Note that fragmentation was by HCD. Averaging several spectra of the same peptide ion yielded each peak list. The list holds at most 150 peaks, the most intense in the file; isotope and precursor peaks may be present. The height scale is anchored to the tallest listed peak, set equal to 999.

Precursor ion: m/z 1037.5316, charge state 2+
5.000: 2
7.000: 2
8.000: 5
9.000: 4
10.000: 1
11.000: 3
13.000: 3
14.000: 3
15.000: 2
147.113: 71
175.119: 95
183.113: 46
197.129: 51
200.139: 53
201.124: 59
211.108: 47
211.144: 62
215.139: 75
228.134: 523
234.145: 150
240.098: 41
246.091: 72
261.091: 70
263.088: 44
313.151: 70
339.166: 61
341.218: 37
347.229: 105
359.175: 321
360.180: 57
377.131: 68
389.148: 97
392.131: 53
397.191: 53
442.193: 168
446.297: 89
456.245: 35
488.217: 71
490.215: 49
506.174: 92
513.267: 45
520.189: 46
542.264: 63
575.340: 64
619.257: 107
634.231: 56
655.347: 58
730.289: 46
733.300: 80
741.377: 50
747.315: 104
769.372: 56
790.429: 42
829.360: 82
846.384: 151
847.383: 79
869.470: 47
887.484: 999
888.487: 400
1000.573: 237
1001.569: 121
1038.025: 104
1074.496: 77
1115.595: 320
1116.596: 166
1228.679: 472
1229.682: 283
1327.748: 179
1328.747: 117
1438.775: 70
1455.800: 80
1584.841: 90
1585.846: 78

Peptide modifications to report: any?
None.

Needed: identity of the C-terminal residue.
Lysine, K.

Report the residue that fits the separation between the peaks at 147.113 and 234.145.
The peaks are 87.032 apart, matching serine (S) with residue mass 87.032.

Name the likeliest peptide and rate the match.
#1 INMMEQVLDIPSQEVISK | 99%

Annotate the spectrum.
147.113 y1 | 234.145 y2 | 347.229 y3 | 446.297 y4 | 575.340 y5 | 790.429 y7 | 887.484 y8 | 1000.573 y9 | 1115.595 y10 | 1228.679 y11 | 1327.748 y12 | 1455.800 y13 | 1584.841 y14 | 228.134 b2 | 359.175 b3 | 490.215 b4 | 619.257 b5 | 747.315 b6 | 846.384 b7 | 1074.496 b9 | 869.470 y8-H2O | 1438.775 y13-NH3 | 211.108 b2-NH3 | 730.289 b6-NH3 | 829.360 b7-NH3 | 200.139 a2 | 183.113 int IS-H2O | 201.124 int IS | 211.144 int IP | 246.091 int NM | 261.091 int ME | 263.088 int MM | 313.151 int PSQ | 341.218 int QVL | 377.131 int NMM | 389.148 int MEQ | 392.131 int MME | 442.193 int PSQE | 456.245 int QVLD | 488.217 int MEQV | 506.174 int NMME | 520.189 int MMEQ | 360.180 b3 isotope | 847.383 b7 isotope | 888.487 y8 isotope | 1001.569 y9 isotope | 1116.596 y10 isotope | 1229.682 y11 isotope | 1328.747 y12 isotope | 1585.846 y14 isotope

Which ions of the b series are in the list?
b2, b3, b4, b5, b6, b7 and b9.

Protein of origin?
Protein QmcA (qmcA, P0AA53), residues 59 to 76.

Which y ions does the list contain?
y1, y2, y3, y4, y5, y7, y8, y9, y10, y11, y12, y13 and y14.

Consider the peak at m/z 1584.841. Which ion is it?
That's y14 at m/z 1584.841, in other words the last 14 residues (EQVLDIPSQEVISK), charge 1+.